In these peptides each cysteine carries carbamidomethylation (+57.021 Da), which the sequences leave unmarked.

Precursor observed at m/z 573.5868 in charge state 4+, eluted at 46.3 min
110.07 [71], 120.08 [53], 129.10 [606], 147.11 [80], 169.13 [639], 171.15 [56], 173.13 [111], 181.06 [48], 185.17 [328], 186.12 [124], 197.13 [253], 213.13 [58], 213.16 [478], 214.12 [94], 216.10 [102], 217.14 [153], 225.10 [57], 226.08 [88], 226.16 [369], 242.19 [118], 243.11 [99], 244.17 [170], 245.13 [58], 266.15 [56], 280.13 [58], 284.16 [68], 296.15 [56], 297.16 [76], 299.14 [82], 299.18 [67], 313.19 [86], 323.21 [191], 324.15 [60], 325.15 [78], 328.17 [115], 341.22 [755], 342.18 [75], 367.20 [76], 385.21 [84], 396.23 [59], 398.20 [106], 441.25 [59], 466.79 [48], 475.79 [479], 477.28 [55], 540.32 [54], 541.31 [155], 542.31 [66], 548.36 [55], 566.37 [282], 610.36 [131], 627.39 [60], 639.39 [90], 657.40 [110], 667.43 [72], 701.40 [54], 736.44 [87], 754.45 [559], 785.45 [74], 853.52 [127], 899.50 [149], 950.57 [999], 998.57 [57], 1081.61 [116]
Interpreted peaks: y9+ = 950.57, y3+ = 341.22, int. PV-CO = 169.13, y1-H2O+ = 129.10, y7+ = 754.45, y9++ = 475.79, int. VL = 213.16, y2-H2O+ = 226.16, int. VL-CO = 185.17, y5+ = 566.37, int. PV = 197.13, y3-H2O+ = 323.21, y2+ = 244.17, y10++ = 541.31, int. LM-CO = 217.14, b8+ = 899.50, int. PVSTPK = 610.36, y8+ = 853.52, int. NV-CO = 186.12, b2+ = 242.19, y10+ = 1081.61, int. MPV = 328.17, b6+ = 657.40, int. SQ = 216.10, int. QN = 243.11, int. NV = 214.12, b6-H2O+ = 639.39, y7-H2O+ = 736.44, int. NVV = 313.19, int. PVST = 385.21, y1+ = 147.11, int. VQN = 342.18, b7+ = 785.45, int. PVS = 284.16, b8-H2O++ = 441.25, int. LM = 245.13, b9+ = 998.57, int. PVS-H2O = 266.15, b5-H2O+ = 540.32, y9-H2O++ = 466.79
Putative IDs:
#1 LKSQTVQNVVLMPVSTPKPPK - confident
Modified residues: none
Chemical formula: C103H179N27O29S
Calculated monoisotopic mass: 2290.3083 Da
Cleavages seen: 13 of 20
Taxon: Homo sapiens

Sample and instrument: Organism of origin: Homo sapiens. Proteolysis: trypsin. How were the ions fragmented? By HCD.